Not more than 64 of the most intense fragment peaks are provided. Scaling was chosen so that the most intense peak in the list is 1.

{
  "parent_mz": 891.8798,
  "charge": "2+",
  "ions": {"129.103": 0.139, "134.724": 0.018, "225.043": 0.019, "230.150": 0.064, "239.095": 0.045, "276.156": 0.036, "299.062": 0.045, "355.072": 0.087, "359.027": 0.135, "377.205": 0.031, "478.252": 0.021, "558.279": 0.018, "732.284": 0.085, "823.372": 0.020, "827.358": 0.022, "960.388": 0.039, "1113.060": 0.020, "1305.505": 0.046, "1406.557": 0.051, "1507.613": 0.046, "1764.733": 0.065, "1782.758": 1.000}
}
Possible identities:
  TRDDEDVESEETTKE, probability 0.90
Theoretical neutral mass: 1781.7439 Da | Bonds covered: 5 of 14 | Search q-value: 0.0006 | Organism: Enterobacter cloacae | Measured neutral mass: 1781.745 Da
Peak labels: y2 (276.156); y3 (377.205); y4 (478.252); b6 (732.284); y7 (823.372); b8 (960.388); b11 (1305.505); b12 (1406.557); b13 (1507.613); precursor (1782.758)

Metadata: The analysed material came from Enterobacter cloacae. Sample conditions: strain: ATCC 23355; material: cell lysate; extract: streptavidin enrichment of click-labelled proteins. enzyme=trypsin. Measured on Q Exactive Plus. Fragment m/z values are singly charged equivalents where a charge could be assigned, and as recorded otherwise.